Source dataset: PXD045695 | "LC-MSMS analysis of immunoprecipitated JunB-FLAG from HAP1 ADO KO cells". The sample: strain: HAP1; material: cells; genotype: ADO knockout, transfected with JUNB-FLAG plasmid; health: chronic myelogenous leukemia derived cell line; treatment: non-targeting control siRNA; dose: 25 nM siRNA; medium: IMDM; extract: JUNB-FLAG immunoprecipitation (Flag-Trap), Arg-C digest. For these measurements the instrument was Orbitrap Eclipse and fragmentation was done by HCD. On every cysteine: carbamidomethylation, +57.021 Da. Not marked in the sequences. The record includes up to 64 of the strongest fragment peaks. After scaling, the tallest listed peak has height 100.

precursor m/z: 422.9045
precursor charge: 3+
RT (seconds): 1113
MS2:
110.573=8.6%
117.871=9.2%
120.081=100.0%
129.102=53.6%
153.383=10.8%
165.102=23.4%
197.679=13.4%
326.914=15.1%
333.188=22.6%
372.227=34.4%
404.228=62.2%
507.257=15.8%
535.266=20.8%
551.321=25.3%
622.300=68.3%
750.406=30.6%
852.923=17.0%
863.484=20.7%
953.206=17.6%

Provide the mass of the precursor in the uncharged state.
A neutral mass of 1265.692 Da follows from (m/z − 1.00728) × 3.

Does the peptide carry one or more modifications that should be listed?
The answer is no.

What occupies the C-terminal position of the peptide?
Arginine (R).

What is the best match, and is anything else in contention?
FQKIKSMAASR
Assignment confidence: very strong

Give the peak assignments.
imm. F 120.081
y_3 333.188
b_3 404.228
y_5 535.266
y_10-H2O^2+ 551.321
y_6 622.300
y_7 750.406
b_7 863.484